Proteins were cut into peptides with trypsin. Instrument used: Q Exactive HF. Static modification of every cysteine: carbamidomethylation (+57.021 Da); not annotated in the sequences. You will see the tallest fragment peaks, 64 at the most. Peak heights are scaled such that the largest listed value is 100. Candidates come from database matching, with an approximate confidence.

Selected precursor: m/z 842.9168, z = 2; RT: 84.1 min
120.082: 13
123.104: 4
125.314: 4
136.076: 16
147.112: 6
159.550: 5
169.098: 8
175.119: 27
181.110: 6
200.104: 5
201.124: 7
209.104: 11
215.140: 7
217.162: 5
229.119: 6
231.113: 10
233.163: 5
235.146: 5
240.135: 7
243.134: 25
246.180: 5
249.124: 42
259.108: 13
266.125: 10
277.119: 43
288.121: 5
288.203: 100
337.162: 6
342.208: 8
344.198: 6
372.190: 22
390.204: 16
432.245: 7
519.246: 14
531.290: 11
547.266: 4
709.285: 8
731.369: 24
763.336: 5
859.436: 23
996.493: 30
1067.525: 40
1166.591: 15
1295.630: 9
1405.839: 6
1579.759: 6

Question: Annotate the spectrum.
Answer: imm F (120.082); y1 (175.119); internal AH-CO (181.110); internal QA (200.104); internal EV-CO (201.124); internal AH (209.104); internal LE-CO (215.140); internal EV (229.119); internal LE (243.134); a2 (249.124); b2-H2O (259.108); internal HQ (266.125); b2 (277.119); y2 (288.203); internal AHQ (337.162); b3-H2O (372.190); b3 (390.204); b4 (519.246); y4 (531.290); y6 (731.369); y7 (859.436); y8 (996.493); y9 (1067.525); y10 (1166.591); y11 (1295.630)

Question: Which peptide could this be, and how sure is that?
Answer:
1. EFLEVAHQAEQDLR | confident, 99%

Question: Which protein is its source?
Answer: Phosphoserine aminotransferase (serC, B4ET24, Proteus mirabilis), residues 45 to 58.

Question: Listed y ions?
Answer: y1, y2, y4, y6, y7, y8, y9, y10 and y11.